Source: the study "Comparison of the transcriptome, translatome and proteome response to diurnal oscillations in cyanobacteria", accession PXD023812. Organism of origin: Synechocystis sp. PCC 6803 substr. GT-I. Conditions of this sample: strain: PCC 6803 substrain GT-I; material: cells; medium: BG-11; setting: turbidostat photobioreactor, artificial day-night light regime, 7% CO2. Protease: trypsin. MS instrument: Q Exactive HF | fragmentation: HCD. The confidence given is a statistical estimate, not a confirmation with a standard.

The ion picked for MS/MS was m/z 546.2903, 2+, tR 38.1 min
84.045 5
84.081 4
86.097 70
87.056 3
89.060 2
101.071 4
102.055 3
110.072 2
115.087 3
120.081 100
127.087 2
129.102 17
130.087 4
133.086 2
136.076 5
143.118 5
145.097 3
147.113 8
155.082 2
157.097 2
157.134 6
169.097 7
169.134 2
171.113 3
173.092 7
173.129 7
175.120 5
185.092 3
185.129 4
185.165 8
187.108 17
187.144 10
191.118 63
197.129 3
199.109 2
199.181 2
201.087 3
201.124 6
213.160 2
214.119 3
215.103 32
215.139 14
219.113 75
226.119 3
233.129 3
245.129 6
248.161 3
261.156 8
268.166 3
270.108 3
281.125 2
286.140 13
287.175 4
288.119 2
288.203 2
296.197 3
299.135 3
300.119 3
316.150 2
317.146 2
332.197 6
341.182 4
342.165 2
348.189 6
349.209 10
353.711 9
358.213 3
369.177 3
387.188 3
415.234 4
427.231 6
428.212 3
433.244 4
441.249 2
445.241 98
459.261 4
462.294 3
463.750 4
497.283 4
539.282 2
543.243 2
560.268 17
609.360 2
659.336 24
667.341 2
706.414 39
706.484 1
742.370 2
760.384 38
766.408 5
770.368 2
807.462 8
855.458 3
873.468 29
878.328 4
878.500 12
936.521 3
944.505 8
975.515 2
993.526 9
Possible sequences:
1. FALTVDPSNK	high
PTMs: none
Calculated mass: 1090.5659 Da
Error: +0.2 ppm
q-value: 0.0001
Taxon: Synechocystis sp.
Ion assignments: immonium F at 120.081 | y4 at 445.241 | b2 at 219.113 | immonium L/I at 86.097 | a2 at 191.118 | y7 at 760.384 | int. VD at 215.103 | y8 at 873.468 | y6 at 659.336 | y1-H2O at 129.102 | y5 at 560.268 | int. VD-CO at 187.108 | int. LT at 215.139 | int. LT-CO at 187.144 | y9 at 944.505 | y2 at 261.156 | y1 at 147.113 | int. TV-CO at 173.129 | int. AL-CO at 157.134 | y4-H2O at 427.231 | int. TV at 201.124 | b3 at 332.197 | y3 at 348.189 | int. AL at 185.129 | b4-H2O at 415.234 | y1-NH3 at 130.087 | y9-H2O²⁺ at 463.750 | immonium K-NH3 at 84.081 | b4 at 433.244 | int. PSN at 299.135 | y8-H2O at 855.458 | int. LT-H2O at 197.129 | y4-NH3 at 428.212 | int. PS at 185.092 | immonium N at 87.056 | int. DPS at 300.119 | int. TVD at 316.150 | int. PS-CO at 157.097 | int. PSN-H2O at 281.125 | y5-NH3 at 543.243 | y7-H2O at 742.370